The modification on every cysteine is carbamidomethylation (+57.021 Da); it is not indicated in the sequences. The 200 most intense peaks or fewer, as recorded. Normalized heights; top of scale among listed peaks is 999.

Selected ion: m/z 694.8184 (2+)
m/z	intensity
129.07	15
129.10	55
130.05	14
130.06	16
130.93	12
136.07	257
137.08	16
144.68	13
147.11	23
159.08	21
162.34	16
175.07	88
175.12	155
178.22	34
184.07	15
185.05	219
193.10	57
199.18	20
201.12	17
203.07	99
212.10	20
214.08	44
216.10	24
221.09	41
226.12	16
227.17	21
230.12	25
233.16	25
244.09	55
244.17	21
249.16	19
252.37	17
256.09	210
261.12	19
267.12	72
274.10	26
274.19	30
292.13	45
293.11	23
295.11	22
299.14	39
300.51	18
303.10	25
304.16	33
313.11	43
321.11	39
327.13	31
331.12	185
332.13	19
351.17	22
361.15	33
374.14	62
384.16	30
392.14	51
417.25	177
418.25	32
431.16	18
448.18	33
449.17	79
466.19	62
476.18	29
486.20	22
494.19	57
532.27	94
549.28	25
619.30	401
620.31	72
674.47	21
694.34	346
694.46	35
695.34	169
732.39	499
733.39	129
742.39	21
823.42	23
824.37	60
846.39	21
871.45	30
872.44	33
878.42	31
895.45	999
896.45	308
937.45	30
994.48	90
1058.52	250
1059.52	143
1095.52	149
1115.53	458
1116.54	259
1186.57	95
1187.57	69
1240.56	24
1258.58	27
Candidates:
1) DSAGYYLSDLER (confidence 99%)
Mods: none | Chemical formula: C60H89N15O23 | Backbone bonds with an ion: 10 of 11 | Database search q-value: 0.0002 | From protein: Guanine nucleotide-binding protein G(t) subunit alpha-1 (GNAT1, P11488) | Location: 146-157 | Taxon: Homo sapiens | Termini: one end was not made by the enzyme
Fragment assignments: y1 at 175.12, y2 at 304.16, y3 at 417.25, y4 at 532.27, y5 at 619.30, y6 at 732.39, y7 at 895.45, y8 at 1058.52, y9 at 1115.53, y10 at 1186.57, b2 at 203.07, b3 at 274.10, b4 at 331.12, b5 at 494.19, y7-NH3 at 878.42, b2-H2O at 185.05, b3-H2O at 256.09, b4-H2O at 313.11, b5-H2O at 476.18, a2 at 175.07, a5 at 466.19, internal-AG at 129.07, internal-SA at 159.08, internal-GY-CO at 193.10, internal-LS at 201.12, internal-SAG at 216.10, internal-GY at 221.09, internal-AGY at 292.13, internal-YY-CO at 299.14, internal-YY at 327.13, internal-GYY at 384.16, Imm-Y at 136.07, Imm-Y 13C at 137.08, b4 13C at 332.13, y3 13C at 418.25, y5 13C at 620.31, y6 13C at 733.39, y7 13C at 896.45, y8 13C at 1059.52, y9 13C at 1116.54, y10 13C at 1187.57

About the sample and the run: Organism(s): Homo sapiens. Conditions of this sample: material: retinal pigment epithelium, organelle-enriched fraction; clinical group: early AMD (Minnesota Grading System stage 2). Enzyme: trypsin. Acquisition was done on Orbitrap Fusion Lumos.